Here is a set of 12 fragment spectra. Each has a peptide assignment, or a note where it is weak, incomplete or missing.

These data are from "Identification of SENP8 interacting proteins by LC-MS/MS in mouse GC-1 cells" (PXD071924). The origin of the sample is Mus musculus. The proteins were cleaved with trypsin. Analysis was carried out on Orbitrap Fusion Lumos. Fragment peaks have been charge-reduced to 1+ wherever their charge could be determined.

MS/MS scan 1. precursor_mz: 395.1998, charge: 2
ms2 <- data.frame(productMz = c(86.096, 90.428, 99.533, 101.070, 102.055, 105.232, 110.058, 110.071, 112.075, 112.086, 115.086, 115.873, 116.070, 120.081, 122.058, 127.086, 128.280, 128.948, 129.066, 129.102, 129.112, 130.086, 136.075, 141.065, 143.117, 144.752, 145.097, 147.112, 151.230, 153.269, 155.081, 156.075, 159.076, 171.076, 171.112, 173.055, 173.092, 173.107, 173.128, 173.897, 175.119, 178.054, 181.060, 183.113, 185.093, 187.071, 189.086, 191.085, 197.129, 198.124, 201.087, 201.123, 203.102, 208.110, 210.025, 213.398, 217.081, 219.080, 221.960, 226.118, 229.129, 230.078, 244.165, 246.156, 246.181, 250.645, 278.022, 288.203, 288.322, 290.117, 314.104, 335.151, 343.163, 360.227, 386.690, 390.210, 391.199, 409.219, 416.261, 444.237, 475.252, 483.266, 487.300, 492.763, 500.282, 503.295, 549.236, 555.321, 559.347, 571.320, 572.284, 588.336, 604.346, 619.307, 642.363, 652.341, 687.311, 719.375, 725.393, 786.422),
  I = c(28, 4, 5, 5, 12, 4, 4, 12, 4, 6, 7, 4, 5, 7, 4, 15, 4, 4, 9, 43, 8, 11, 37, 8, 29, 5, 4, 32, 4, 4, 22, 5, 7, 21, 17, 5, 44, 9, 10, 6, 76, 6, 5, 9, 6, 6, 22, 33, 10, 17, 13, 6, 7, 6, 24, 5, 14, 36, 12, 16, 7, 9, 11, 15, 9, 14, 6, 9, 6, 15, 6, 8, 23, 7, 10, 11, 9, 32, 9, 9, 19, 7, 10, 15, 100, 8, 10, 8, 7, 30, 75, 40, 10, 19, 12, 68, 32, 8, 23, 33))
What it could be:
  M[+15.9949]AAPIDR: 60%
Marked peaks: 86.096 = imm L/I, 112.086 = imm R-17, 129.112 = imm R, 155.081 = b2-64, 175.119 = y1, 191.085 = a2, 219.080 = b2, 226.118 = b3-64, 250.645 = y4^2, 290.117 = b3, 386.690 = p-17^2, 500.282 = y4, 571.320 = y5, 642.363 = y6

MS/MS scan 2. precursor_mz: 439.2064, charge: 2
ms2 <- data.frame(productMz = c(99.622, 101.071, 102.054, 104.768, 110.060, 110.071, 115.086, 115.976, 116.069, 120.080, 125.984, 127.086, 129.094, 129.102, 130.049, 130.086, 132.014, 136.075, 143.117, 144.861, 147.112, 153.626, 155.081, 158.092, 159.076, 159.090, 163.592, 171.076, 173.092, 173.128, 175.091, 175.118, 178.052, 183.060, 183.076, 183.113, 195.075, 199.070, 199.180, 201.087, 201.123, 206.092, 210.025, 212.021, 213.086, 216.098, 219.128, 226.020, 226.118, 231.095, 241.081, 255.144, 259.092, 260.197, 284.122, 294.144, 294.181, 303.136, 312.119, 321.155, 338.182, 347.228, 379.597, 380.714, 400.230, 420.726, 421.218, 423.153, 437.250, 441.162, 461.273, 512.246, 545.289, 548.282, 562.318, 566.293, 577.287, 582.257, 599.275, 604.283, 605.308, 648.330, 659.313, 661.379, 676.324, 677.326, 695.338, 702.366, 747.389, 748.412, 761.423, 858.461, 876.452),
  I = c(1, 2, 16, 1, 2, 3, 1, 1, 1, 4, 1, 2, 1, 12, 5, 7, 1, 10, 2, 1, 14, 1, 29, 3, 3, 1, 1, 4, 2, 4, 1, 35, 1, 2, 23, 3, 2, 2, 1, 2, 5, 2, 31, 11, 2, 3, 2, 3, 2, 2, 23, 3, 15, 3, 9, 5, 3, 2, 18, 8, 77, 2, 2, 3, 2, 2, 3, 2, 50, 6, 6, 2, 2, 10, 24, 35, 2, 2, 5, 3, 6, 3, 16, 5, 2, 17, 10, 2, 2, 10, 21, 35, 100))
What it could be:
  EAE[-18.0106]EVYR: 85%
Modifications: dehydration on E3
Explained intensity: 44%
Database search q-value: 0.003
Organism: Mus musculus
Order not fixed by the main ion series: E1-A2
Marked peaks: 102.054 = a1, 136.075 = imm Y, 158.092 = y1-17, 173.092 = a2, 175.118 = y1, 183.076 = b2-18, 201.087 = b2, 213.086 = E[-18.0106]E-28 internal, 241.081 = E[-18.0106]E internal, 284.122 = a3, 312.119 = b3, 321.155 = y2-17, 338.182 = y2, 423.153 = b4-18, 437.250 = y3, 441.162 = b4, 548.282 = y4-18, 566.293 = y4, 659.313 = y5-18, 677.326 = y5

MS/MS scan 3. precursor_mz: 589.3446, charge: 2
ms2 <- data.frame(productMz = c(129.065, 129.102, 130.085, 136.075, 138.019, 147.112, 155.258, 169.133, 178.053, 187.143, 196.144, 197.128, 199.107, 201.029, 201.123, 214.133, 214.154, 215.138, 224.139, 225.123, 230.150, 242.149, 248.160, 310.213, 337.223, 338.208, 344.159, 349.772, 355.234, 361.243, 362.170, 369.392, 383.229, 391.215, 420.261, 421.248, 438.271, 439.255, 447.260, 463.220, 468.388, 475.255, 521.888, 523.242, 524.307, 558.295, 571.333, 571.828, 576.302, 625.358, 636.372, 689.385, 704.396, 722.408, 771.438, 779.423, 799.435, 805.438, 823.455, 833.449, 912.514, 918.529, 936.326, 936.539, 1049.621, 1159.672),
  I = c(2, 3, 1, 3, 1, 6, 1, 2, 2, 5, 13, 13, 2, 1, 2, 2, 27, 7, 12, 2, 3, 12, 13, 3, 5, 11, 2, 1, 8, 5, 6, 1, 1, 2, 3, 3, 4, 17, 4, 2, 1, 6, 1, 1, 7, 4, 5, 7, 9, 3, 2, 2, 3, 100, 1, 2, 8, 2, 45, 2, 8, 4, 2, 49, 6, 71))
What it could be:
  QLLTPTYITK: 99%
Modifications: none
Explained intensity: 74%
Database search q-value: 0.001
Organism: Mus musculus
Peptide ends: one end was not made by the enzyme
Order not fixed by the main ion series: none
Marked peaks: 129.102 = y1-18, 130.085 = y1-17, 136.075 = imm Y, 147.112 = y1, 187.143 = LT-28 internal, 197.128 = LT-18 internal, 199.107 = TP internal, 214.154 = a2, 215.138 = LT internal, 224.139 = b2-18, 225.123 = b2-17, 230.150 = y2-18, 242.149 = b2, 248.160 = y2, 337.223 = b3-18, 338.208 = b3-17, 344.159 = PTY-18 internal, 355.234 = b3, 361.243 = y3, 362.170 = PTY internal, 438.271 = b4-18, 439.255 = b4-17, 463.220 = TPTY internal, 475.255 = PTYI internal, 524.307 = y4, 576.302 = PTYIT internal, 625.358 = y5, 636.372 = b6-18, 704.396 = y6-18, 722.408 = y6, 799.435 = b7-18, 805.438 = y7-18, 823.455 = y7, 912.514 = b8-18, 918.529 = y8-18, 936.539 = y8, 1049.621 = y9

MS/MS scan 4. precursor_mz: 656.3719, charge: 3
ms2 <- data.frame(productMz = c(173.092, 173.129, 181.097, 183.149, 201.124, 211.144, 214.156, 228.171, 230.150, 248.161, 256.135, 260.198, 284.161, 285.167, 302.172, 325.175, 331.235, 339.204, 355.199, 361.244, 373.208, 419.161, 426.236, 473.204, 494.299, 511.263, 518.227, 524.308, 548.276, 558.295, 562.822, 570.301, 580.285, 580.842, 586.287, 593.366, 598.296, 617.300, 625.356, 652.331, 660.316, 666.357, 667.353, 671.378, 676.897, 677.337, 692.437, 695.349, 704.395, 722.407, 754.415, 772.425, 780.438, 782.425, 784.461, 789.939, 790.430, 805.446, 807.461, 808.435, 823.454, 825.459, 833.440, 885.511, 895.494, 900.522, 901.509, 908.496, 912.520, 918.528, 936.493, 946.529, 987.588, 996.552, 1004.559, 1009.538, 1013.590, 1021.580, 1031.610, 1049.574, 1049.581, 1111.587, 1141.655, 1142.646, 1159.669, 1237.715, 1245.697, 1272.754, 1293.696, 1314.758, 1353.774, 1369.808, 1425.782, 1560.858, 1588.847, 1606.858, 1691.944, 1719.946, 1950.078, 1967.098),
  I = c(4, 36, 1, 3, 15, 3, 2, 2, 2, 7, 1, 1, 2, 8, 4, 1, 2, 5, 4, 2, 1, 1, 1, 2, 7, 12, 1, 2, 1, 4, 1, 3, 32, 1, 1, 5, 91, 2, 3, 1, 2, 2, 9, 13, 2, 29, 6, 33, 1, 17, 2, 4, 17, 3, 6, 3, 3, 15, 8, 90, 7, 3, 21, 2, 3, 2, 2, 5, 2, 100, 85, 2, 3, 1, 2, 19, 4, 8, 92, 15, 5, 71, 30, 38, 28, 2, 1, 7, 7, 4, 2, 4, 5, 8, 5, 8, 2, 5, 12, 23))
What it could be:
  RQPESPLQLLT[-18.0106]PTYITK: 85%
Modifications: dehydration on T11
Explained intensity: 72%
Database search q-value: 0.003
Organism: Mus musculus
Order not fixed by the main ion series: R1-Q2, P3-E4, T16-K17
Marked peaks: 181.097 = T[-18.0106]P internal, 183.149 = PL-28 internal, 211.144 = PL internal, 230.150 = y2-18, 248.161 = y2, 256.135 = b4^2, 285.167 = b2, 339.204 = PLQ internal, 361.244 = y3, 426.236 = SPLQ internal, 511.263 = b4, 524.308 = y4, 570.301 = a5, 580.285 = b5-18, 598.296 = b5, 625.356 = y5, 652.331 = PESPLQ internal, 667.353 = a6, 676.897 = y12-17^2, 677.337 = b6-18, 695.349 = b6, 704.395 = y6-18, 722.407 = y6, 780.438 = a7, 805.446 = y7, 808.435 = b7, 900.522 = y8-18, 901.509 = y8-17, 908.496 = a8, 918.528 = y8, 936.493 = b8, 1021.580 = a9, 1031.610 = y9, 1049.574 = b9, 1141.655 = y10-18, 1142.646 = y10-17, 1159.669 = y10, 1245.697 = b11, 1272.754 = y11, 1369.808 = y12, 1425.782 = b13-18, 1588.847 = b14-18, 1606.858 = b14, 1691.944 = a15, 1719.946 = b15, 1967.098 = p

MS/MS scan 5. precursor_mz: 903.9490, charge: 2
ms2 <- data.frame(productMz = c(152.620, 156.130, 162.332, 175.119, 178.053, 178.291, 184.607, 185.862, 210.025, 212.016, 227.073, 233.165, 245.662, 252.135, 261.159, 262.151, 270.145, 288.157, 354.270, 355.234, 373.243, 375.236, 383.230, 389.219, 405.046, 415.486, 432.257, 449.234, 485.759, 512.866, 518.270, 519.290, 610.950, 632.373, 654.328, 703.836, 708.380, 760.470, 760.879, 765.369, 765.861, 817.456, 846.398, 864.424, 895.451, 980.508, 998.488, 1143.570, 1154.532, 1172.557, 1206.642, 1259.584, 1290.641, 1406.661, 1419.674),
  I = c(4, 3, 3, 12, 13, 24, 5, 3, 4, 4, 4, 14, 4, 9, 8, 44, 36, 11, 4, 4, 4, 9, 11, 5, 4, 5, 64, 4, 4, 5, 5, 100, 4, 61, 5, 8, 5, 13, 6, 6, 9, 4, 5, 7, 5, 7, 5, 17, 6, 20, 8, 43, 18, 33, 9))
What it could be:
  VSTIFSSSSC[+47.9847]KLSGLSR: 85%
Modifications: trioxidation on C10
Explained intensity: 66%
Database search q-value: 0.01
Order not fixed by the main ion series: V1-T3, S9-C10
Marked peaks: 175.119 = y1, 233.165 = IF-28 internal, 261.159 = IF internal, 262.151 = y2, 270.145 = b3-18, 288.157 = b3, 375.236 = y3, 383.230 = b4-18, 432.257 = y4, 519.290 = y5, 632.373 = y6, 703.836 = y13^2, 760.470 = y7, 998.488 = y9, 1172.557 = y11, 1259.584 = y12, 1406.661 = y13

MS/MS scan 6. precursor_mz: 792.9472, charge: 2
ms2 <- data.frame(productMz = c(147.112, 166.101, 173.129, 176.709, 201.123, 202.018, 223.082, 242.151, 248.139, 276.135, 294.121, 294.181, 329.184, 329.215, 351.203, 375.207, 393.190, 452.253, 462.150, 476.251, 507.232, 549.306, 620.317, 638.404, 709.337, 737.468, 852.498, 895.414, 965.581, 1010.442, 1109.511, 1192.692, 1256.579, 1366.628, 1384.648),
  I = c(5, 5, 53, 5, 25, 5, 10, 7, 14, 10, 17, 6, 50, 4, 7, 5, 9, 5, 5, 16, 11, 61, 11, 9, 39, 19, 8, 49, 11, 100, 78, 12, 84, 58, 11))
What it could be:
  [+27.9949]-GHAVNLLDVPVPVAR: 35%
Marked peaks: 223.082 = b2, 294.121 = b3, 393.190 = b4, 507.232 = b5, 620.317 = b6, 638.404 = y6, 737.468 = y7, 852.498 = y8, 965.581 = y9

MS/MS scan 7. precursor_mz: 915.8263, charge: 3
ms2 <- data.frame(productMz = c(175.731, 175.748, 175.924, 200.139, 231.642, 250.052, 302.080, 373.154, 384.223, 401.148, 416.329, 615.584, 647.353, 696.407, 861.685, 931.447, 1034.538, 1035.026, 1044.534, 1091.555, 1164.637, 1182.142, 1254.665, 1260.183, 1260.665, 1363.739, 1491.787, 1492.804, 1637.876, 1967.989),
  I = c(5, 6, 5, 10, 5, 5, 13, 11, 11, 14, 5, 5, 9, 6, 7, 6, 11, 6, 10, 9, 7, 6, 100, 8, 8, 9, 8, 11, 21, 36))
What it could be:
  NIK[+27.9949]VGRPSNIGQAQPIIDQLAEEAR: 35%
Marked peaks: 200.139 = a2, 384.223 = b3, 696.407 = b6, 931.447 = y8, 1044.534 = y9, 1164.637 = b11, 1254.665 = y11, 1363.739 = b13, 1491.787 = b14

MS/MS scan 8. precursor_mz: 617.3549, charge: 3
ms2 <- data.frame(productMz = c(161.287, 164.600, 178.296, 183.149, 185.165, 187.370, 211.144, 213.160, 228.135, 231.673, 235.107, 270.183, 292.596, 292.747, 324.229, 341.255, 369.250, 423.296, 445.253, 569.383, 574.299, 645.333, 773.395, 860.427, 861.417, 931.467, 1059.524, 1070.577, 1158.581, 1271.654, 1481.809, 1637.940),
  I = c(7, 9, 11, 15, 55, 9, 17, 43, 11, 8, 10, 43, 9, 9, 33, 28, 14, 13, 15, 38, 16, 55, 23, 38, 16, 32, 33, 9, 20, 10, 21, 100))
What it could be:
  VLGVPIIVQASQAEK[+27.9949]NR: 90%
Modifications: formylation on K15
Explained intensity: 70%
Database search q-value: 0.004
Organism: Mus musculus
Order not fixed by the main ion series: V1-L2, P5-I6, K15-R17
Marked peaks: 183.149 = PI-28 internal, 185.165 = a2, 211.144 = PI internal, 213.160 = b2, 228.135 = VQ internal, 270.183 = b3, 324.229 = PII internal, 341.255 = a4, 369.250 = b4, 423.296 = VPII internal, 445.253 = y3, 574.299 = y4, 645.333 = y5, 773.395 = y6, 860.427 = y7, 931.467 = y8, 1059.524 = y9, 1158.581 = y10, 1271.654 = y11, 1481.809 = y13

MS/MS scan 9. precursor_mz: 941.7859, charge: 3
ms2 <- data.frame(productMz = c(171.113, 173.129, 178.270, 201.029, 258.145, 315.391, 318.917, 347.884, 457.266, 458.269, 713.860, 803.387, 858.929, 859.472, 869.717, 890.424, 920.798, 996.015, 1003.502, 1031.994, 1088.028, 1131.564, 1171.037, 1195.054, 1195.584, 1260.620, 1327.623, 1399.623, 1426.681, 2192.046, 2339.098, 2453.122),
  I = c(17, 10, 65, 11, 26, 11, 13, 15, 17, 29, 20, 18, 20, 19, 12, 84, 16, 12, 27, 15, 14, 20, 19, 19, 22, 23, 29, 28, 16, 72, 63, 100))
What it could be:
  GISLNM[+15.9949]EQW[+31.9898]SQLKEQISDIDDAVR: 85%
Modifications: oxidation on M6 and dioxidation on W9
Explained intensity: 57%
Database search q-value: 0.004
Organism: Mus musculus
Order not fixed by the main ion series: G1-I2, Q8-W9, S10-K13, D18-R24
Marked peaks: 171.113 = b2, 258.145 = b3, 803.387 = y7, 858.929 = y15^2, 890.424 = y8, 1003.502 = y9, 1031.994 = y17^2, 1088.028 = y18-17^2, 1131.564 = y10, 1260.620 = y11, 2192.046 = y18, 2339.098 = y19, 2453.122 = y20

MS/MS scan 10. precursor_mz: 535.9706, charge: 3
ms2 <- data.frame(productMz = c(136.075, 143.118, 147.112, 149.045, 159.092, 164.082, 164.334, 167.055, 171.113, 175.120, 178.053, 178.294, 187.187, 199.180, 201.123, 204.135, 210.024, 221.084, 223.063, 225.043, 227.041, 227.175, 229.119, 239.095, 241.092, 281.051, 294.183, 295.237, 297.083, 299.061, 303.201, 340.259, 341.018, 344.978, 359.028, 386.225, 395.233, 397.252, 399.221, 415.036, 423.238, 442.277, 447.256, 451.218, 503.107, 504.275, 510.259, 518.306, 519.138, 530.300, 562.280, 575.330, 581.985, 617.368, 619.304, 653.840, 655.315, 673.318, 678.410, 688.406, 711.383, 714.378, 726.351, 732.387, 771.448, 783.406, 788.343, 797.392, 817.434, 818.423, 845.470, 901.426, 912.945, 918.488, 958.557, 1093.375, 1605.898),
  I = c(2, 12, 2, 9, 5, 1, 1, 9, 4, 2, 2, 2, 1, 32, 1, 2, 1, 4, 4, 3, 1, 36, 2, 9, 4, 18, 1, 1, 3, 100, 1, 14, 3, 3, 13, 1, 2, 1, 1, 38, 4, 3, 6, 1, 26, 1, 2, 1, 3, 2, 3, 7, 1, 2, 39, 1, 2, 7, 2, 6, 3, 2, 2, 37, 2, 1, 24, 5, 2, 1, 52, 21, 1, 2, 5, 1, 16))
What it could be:
  [+26.0157]-HLAGLGLTEAIDKNK: 35%
Marked peaks: 147.112 = y1, 164.082 = b1, 386.225 = b8-18^2, 395.233 = b8^2, 504.275 = y4, 518.306 = b5, 530.300 = p-17^3, 575.330 = b6, 617.368 = y5, 688.406 = b7, 771.448 = b8-18, 817.434 = y7, 918.488 = b9, 1605.898 = p

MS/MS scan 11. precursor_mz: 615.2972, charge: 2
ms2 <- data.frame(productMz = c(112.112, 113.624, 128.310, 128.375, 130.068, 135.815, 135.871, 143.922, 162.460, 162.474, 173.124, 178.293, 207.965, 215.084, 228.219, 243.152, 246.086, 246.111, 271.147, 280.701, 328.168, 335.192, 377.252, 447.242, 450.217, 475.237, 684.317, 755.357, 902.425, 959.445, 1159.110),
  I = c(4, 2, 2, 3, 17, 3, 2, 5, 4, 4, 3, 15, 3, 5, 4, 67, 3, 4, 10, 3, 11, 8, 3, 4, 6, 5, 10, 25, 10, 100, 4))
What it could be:
  [+26.0157]-LMGFASFDSTK: 85%
Modifications: an acetaldehyde adduct on the N-terminus
Explained intensity: 75%
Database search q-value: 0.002
Organism: Mus musculus
Order not fixed by the main ion series: L1-M2, S6-F7, S9-K11
Marked peaks: 112.112 = a1, 243.152 = a2, 271.147 = b2, 328.168 = b3, 335.192 = y3, 447.242 = a4, 450.217 = y4, 475.237 = b4, 684.317 = y6, 755.357 = y7, 902.425 = y8, 959.445 = y9

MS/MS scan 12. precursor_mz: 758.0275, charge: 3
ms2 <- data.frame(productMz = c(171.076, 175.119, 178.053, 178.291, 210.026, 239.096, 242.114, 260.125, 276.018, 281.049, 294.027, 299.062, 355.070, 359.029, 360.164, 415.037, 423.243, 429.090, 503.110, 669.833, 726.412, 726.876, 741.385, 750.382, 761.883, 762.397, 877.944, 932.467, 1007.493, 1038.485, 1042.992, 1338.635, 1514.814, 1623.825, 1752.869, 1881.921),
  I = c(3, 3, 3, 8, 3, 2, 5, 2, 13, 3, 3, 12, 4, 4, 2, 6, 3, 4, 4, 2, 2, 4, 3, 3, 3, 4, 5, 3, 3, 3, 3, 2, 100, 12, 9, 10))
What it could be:
  STAMEETAIW[+31.9898]EQHTVTLHR: 30%
Marked peaks: 171.076 = b2-18, 175.119 = y1, 242.114 = b3-18, 260.125 = b3, 423.243 = y7-18^2, 669.833 = y10^2, 761.883 = y12^2, 932.467 = y15-18^2, 1623.825 = y13, 1752.869 = y14, 1881.921 = y15